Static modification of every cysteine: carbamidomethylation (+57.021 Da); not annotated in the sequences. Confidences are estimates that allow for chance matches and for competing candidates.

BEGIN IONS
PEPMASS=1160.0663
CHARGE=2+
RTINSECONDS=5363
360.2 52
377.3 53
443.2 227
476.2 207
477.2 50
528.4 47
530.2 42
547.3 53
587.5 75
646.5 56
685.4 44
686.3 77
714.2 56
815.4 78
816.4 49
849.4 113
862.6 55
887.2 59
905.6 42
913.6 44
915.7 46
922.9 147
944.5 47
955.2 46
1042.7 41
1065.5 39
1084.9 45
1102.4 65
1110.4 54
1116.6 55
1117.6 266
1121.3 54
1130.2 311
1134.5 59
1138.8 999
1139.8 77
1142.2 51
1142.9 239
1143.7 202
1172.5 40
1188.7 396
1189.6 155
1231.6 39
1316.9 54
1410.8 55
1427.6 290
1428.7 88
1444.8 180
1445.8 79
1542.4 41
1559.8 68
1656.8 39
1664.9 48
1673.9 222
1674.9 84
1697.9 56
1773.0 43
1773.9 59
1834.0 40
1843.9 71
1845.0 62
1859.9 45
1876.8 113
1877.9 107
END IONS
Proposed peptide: (+43.01)-GIYVAVNDQKPFEENEPAQK
ID confidence: favoured, 80%
Other possibilities: -
Measured neutral mass: 2318.118 Da
Labelled peaks:
* 443.2 = y4
* 686.3 = y6
* 815.4 = y7
* 944.5 = y8
* 1188.7 = y10
* 1316.9 = y11
* 1444.8 = y12
* 1559.8 = y13
* 1673.9 = y14
* 1773.0 = y15
* 887.2 = y15²⁺
* 1843.9 = y16
* 922.9 = y16²⁺
* 377.3 = b3
* 476.2 = b4
* 547.3 = b5
* 646.5 = b6
* 1876.8 = b16
* 1427.6 = y12-NH3
* 1656.8 = y14-NH3
* 1859.9 = b16-NH3
* 477.2 = b4 iso1
* 816.4 = y7 iso1
* 1189.6 = y10 iso1
* 1428.7 = y12-NH3 iso1
* 1445.8 = y12 iso1
* 1674.9 = y14 iso1
* 1845.0 = y16 iso1
* 1877.9 = b16 iso1

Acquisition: Sampled organism(s): Bacillus subtilis subsp. subtilis str. 168. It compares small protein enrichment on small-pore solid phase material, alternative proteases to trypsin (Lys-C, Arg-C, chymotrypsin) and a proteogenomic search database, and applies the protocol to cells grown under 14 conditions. Sample conditions: strain: 168 trp+; material: cells; extract: Lys-C digest; method: LTQ Orbitrap Elite, CID. Protease for the digest: trypsin. The peptide ions were fragmented by CID. Fragments were measured at unit resolution, so match them within 0.5 m/z.